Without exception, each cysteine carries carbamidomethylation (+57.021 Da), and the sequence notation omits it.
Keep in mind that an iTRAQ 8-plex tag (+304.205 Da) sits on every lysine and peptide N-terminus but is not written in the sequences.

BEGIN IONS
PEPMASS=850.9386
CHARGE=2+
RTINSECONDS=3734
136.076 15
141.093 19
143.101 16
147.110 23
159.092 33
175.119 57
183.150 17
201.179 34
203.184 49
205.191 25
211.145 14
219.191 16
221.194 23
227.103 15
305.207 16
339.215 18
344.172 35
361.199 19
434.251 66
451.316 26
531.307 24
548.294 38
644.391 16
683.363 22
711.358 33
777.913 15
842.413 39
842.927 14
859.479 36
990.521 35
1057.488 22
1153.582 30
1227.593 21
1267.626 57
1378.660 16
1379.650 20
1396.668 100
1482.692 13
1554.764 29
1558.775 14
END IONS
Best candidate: ENYMSQLGIWR
How sure: secure
Close rivals: none
PTMs: only the fixed ones | Elemental formula: C69[13C]7H117N20[15N]O21S
Peak identities: 434.25 b1, 175.12 y1, 1267.63 y10, 842.41 b4, 548.29 b2, 859.48 y7, 990.52 y8, 344.17 y2-NH3, 159.09 Imm-W, 711.36 b3, 1153.58 y9, 531.31 y4, 683.36 a3, 1057.49 b6, 1227.59 b8, 361.20 y2, 644.39 y5, 136.08 Imm-Y

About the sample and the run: Species of origin: Sus scrofa domesticus. Muscle lysed in SDS/urea buffer with PMSF, reduced with TCEP, alkylated with iodoacetamide, trypsin digested, iTRAQ 8-plex labelled, pooled and fractionated; nano-LC-MS/MS on an Orbitrap instrument. Sample conditions: run type: fraction series; strain: Duroc x Landrace x Large White crossbred; material: longissimus dorsi skeletal muscle; multiplexed diets: control (1.31% lysine), lysine deficiency (0.83% lysine), lysine rescue, pooled reference; fraction: 10. Peptides were generated by digestion with trypsin. The mass spectrometer used was Orbitrap Fusion, with HCD as the fragmentation method.